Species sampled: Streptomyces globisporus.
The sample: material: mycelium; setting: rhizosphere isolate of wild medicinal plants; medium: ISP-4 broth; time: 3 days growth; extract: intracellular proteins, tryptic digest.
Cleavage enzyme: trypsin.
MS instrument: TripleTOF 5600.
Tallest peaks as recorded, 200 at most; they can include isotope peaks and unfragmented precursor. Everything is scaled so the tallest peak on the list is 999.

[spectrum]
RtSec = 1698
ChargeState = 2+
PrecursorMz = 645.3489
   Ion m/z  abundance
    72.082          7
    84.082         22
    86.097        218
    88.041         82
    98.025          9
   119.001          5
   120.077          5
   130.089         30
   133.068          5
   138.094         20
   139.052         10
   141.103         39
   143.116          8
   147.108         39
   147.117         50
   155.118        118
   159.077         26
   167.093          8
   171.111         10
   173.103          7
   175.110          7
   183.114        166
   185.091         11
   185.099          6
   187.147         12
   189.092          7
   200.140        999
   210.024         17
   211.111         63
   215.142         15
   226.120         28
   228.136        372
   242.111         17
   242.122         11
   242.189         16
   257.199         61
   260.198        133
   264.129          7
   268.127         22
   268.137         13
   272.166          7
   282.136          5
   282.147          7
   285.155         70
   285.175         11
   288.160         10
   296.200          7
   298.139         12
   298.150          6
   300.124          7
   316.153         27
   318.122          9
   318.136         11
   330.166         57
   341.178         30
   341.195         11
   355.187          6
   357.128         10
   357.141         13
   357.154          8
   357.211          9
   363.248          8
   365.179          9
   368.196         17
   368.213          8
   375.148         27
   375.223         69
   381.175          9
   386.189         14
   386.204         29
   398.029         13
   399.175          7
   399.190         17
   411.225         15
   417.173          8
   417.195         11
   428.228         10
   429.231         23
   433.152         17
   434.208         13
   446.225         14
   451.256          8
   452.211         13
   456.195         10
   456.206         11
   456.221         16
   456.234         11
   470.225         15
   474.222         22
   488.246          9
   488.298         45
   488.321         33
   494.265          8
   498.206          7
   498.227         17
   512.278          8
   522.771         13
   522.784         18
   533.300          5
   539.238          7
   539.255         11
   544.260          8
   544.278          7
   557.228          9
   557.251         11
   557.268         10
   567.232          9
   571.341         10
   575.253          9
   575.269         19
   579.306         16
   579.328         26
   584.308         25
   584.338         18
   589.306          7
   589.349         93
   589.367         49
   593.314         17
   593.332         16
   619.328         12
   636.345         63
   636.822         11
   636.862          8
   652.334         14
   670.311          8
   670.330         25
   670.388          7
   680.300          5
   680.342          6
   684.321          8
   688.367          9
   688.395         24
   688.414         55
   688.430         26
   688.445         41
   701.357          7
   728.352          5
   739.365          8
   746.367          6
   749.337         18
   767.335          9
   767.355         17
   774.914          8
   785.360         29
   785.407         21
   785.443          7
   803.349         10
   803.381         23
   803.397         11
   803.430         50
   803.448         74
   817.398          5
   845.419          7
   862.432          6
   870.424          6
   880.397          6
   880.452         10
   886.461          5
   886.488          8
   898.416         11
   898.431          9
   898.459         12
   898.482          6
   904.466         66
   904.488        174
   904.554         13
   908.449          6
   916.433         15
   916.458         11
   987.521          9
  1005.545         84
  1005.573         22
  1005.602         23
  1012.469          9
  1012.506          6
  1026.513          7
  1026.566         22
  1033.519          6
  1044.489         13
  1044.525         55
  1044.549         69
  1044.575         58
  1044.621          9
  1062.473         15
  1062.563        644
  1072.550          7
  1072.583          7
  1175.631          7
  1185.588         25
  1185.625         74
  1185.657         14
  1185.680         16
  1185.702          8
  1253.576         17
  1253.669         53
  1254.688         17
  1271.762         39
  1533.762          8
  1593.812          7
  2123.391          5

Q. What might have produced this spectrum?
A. NLGTTDVTLDLK [near certain]

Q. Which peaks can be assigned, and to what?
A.
260.198	y2
375.223	y3
488.298	y4
589.349	y5
688.430	y6
803.448	y7
904.488	y8
1005.545	y9
1062.563	y10
1175.631	y11
228.136	b2
285.155	b3
386.204	b4
701.357	b7
357.211	y3-H2O
571.341	y5-H2O
785.443	y7-H2O
886.488	y8-H2O
987.521	y9-H2O
494.265	y9-H2O^2
1044.549	y10-H2O
522.784	y10-H2O^2
579.328	y11-H2O^2
211.111	b2-NH3
268.127	b3-NH3
368.196	b4-H2O
470.225	b5-NH3
684.321	b7-NH3
785.360	b8-NH3
898.459	b9-NH3
1012.506	b10-H2O
200.140	a2
636.345	parent-H2O^2
143.116	int. LG-CO
159.077	int. GT
171.111	int. LG
330.166	int. TLD
375.148	int. GTTD
417.195	int. TTDV
429.231	int. DVTL
72.082	immonium V
84.082	immonium K-NH3
86.097	immonium L/I

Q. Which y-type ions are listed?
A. y2, y3, y4, y5, y6, y7, y8, y9, y10 and y11.